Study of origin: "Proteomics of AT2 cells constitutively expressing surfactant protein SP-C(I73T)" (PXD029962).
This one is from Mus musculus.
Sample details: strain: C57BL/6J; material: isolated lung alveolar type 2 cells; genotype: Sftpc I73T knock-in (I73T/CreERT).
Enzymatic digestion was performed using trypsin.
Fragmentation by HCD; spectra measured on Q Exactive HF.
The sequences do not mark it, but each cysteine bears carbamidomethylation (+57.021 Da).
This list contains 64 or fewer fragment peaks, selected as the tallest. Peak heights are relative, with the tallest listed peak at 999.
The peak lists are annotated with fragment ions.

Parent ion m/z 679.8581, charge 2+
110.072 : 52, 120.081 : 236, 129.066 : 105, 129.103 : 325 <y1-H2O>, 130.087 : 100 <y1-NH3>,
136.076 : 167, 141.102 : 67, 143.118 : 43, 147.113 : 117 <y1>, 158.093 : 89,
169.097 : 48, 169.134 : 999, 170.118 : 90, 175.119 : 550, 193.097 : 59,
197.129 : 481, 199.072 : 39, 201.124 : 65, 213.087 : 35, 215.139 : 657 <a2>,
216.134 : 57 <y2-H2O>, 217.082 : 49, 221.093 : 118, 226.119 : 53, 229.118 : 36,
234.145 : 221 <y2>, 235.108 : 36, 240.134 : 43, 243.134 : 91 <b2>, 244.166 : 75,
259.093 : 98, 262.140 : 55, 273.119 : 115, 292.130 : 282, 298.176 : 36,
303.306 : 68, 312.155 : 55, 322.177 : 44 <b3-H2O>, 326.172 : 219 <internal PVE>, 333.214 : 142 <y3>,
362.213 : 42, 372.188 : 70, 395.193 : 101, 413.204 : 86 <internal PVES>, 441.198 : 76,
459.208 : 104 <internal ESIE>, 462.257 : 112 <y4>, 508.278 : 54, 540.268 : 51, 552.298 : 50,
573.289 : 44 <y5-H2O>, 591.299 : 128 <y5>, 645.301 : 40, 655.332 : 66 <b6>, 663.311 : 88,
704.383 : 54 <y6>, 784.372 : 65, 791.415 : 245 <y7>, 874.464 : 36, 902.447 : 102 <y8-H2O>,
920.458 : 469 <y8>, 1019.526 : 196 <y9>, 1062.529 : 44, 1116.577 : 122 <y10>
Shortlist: {"EIPVESIEEVSK": "99%"}
Mods: none
Calculated mass: 1357.6977 Da
Intensity explained: 43%
Bonds covered: 10 of 11
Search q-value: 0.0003
Source protein: Protein O-GlcNAcase (Oga, Q9EQQ9)
Observed mass: 1357.702 Da